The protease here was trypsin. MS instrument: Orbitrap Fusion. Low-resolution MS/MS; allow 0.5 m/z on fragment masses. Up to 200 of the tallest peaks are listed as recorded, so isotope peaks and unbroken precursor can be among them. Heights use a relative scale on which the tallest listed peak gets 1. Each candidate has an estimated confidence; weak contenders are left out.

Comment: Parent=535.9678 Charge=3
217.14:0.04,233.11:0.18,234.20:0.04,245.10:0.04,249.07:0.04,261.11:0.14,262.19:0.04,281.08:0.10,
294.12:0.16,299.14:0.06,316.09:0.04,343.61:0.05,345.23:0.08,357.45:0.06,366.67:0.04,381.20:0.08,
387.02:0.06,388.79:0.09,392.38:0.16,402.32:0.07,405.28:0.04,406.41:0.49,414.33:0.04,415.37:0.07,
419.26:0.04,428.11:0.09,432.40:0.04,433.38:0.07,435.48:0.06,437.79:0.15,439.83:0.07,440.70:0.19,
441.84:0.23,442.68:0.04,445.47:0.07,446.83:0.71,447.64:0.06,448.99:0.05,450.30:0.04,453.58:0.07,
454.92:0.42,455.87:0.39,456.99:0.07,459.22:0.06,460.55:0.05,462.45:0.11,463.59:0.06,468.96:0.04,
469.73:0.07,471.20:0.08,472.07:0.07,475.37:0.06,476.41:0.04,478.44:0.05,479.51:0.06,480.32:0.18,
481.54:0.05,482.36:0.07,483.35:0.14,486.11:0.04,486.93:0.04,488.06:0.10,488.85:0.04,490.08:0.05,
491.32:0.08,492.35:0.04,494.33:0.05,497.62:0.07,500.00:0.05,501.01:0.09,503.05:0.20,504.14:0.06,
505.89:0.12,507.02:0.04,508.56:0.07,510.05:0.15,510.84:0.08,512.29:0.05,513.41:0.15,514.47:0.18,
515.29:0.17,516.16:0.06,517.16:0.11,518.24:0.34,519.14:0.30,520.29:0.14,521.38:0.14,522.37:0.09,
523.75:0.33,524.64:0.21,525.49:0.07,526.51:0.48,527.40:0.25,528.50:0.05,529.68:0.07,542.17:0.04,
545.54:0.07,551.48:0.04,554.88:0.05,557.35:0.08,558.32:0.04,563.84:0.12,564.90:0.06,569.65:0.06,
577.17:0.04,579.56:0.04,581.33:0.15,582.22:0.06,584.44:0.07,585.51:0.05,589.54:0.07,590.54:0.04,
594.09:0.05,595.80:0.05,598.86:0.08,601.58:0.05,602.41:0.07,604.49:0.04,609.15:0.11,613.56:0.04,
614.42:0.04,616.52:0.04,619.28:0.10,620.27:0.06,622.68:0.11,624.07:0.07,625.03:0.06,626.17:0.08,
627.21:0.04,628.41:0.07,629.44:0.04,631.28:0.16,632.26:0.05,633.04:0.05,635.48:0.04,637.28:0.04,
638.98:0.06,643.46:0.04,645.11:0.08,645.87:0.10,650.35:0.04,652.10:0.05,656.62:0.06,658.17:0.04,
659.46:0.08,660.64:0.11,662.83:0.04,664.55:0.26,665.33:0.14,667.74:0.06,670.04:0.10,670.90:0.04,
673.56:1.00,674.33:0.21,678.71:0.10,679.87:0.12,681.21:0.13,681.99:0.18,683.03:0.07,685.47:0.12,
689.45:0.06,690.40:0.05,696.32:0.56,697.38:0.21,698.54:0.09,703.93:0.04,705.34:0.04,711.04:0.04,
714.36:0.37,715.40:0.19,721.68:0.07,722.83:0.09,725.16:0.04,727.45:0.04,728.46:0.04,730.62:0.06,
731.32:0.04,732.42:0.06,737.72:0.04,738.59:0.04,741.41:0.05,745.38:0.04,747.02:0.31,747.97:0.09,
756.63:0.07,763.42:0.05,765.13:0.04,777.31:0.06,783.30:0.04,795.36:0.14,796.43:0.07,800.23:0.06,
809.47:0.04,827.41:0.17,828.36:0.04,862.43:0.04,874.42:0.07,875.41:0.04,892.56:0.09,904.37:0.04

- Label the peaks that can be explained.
  a2: 233.11
b2: 261.11
y3: 381.20
b7^2 or y11^3: 406.41
y8^2: 446.83
y4: 480.32
b9^2: 513.41
b4: 518.24
b10^2: 563.84
y5: 581.33
y5 iso1: 582.22
y11^2: 609.15
y12^2: 673.56
y6: 696.32
y6 iso1: 697.38
b6: 714.36
b6 iso1: 715.40
y13^2: 747.02
y7: 795.36
y7 iso1: 796.43
y8 or b8-H2O: 892.56

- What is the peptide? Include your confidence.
  LFEKPVPVDTVFSK (near certain)

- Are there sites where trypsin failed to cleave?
  Count: 0.

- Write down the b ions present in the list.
  b2, b4, b6, b9 and b10.